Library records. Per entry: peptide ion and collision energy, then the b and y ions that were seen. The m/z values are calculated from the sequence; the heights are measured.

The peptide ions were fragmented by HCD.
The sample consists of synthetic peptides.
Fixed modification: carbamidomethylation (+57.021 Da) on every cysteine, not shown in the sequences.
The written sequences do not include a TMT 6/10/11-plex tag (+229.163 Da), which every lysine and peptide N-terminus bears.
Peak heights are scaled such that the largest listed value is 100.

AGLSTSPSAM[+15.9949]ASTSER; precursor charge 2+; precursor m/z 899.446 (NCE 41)
(358.229 100) [b2] (175.119 97) [y1] (746.425 88) [b6] (471.313 75) [b3] (301.207 67) [b1] (558.345 62) [b4] (659.393 49) [b5] (650.310 39) [y6]
(391.194 33) [y3] (492.241 26) [y4] (1001.547 24) [b9] (579.273 21) [y5] (930.509 21) [b8] (304.162 19) [y2] (1148.582 2) [b10] (797.346 1) [y7]
(1052.468 1) [y10]

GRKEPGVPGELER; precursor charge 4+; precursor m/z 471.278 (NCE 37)
(700.362 100) [y6] (603.310 85) [y5] (175.119 66) [y1] (350.685 57) [y6^2] (361.894 56) [b6^3] (310.536 53) [b4^3] (542.337 44) [b6^2] (417.246 27) [y3]
(953.505 25) [y9] (489.289 24) [b10^3] (733.430 20) [b10^2] (546.288 16) [y4] (591.872 16) [b7^2] (465.300 14) [b4^2] (394.917 12) [b7^3] (446.275 9) [b9^3]
(304.162 8) [y2] (569.998 8) [b12^3] (443.293 6) [b2] (526.984 6) [b11^3] (668.909 6) [b9^2] (400.219 5) [y7^2] (427.268 5) [b8^3] (222.150 4) [b2^2]
(267.522 4) [b3^3] (799.431 4) [y7] (789.972 3) [b11^2] (342.887 2) [b5^3] (400.779 2) [b3^2] (856.452 2) [y8]

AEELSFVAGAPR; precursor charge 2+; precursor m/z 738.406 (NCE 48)
(559.292 100) [b3] (759.409 94) [b5] (175.119 76) [y1] (430.250 66) [b2] (272.172 54) [y2] (301.207 46) [b1] (672.377 46) [b4] (906.477 37) [b6]
(400.230 17) [y4] (471.267 15) [y5] (917.520 15) [y9] (804.436 14) [y8] (1005.545 13) [b7] (343.209 8) [y3] (570.336 8) [y6] (717.404 7) [y7]

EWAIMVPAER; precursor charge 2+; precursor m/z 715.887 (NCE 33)
(175.119 100) [y1] (359.213 99) [b1] (959.522 63) [b6] (860.454 61) [b5] (729.413 59) [b4] (616.329 49) [b3] (472.251 43) [y4] (1072.561 41) [y9]
(545.292 35) [b2] (702.360 33) [y6] (886.482 33) [y8] (815.444 24) [y7] (571.320 15) [y5] (1256.655 10) [b9] (304.162 4) [y2] (1127.612 3) [b8]
(375.199 2) [y3]

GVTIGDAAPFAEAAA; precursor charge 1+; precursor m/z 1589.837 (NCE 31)
(914.514 100) [b8] (772.440 91) [b6] (843.477 69) [b7] (487.308 25) [b3] (600.392 24) [b4] (386.260 15) [b2] (1358.715 15) [b12] (1158.636 12) [b10]
(1229.673 12) [b11] (1429.752 12) [b13] (676.330 11) [y7] (287.192 7) [b1] (657.413 7) [b5] (1500.790 6) [b14] (1011.567 4) [b9] (747.367 3) [y8]